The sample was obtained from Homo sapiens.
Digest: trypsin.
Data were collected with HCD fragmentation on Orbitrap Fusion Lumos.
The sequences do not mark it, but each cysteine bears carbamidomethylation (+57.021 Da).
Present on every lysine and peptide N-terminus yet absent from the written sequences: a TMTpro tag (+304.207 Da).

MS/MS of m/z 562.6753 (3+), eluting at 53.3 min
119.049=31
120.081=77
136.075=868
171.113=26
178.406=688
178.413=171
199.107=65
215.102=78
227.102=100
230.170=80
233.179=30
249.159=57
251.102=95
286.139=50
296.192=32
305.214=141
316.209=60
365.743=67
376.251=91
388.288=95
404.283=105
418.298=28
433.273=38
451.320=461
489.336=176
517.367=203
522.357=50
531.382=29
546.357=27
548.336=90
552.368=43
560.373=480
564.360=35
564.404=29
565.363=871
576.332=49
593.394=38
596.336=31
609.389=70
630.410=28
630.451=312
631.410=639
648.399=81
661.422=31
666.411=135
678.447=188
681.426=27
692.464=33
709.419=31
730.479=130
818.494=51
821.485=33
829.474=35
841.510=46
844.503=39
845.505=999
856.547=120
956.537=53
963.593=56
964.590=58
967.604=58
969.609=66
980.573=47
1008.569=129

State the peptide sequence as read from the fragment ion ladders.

With m/z 562.6753 and charge 3+, the precursor has a neutral mass of 1685.004 Da.

Here is the y series, read from the C-terminus and starting from water plus a proton (19.018):
y1 451.320: +432.302 = K(+304.21)
y2 565.363: +114.043 = N
y3 678.447: +113.084 = L/I
y4 841.510: +163.063 = Y
y5 956.537: +115.027 = D
MH+ exceeds the last y ion by 729.47, corresponding to a gap of unknown composition

b series, N-terminal end first, starting from the mass of a proton (1.007):
b1 376.251: +375.244 = A with the terminal +304.21
b2 489.336: +113.085 = L/I
b3 560.373: +71.037 = A
b4 631.410: +71.037 = A
b5 730.479: +99.069 = V
b6 845.505: +115.026 = D
b7 1008.569: +163.064 = Y
Last b -> MH+ - H2O (whole peptide): 659.43 = a gap of unknown composition

Peptide match ALAAVDYINK; calc. mass 1685.001 Da. Note that the steps do not separate L from I.

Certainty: 99%
Fragment matches:
- Y immonium, 136.08
- int(AV), 171.11
- int(VD), 215.10
- int(AVD), 286.14
- whole tag, 305.21
- b1, 376.25
- y1, 451.32
- b2, 489.34
- y2-NH3, 548.34
- b3, 560.37
- y2, 565.36
- b4, 631.41
- y3-NH3, 661.42
- y3, 678.45
- b5, 730.48
- y4, 841.51
- b6, 845.51
- y5, 956.54
- a7, 980.57
- b7, 1008.57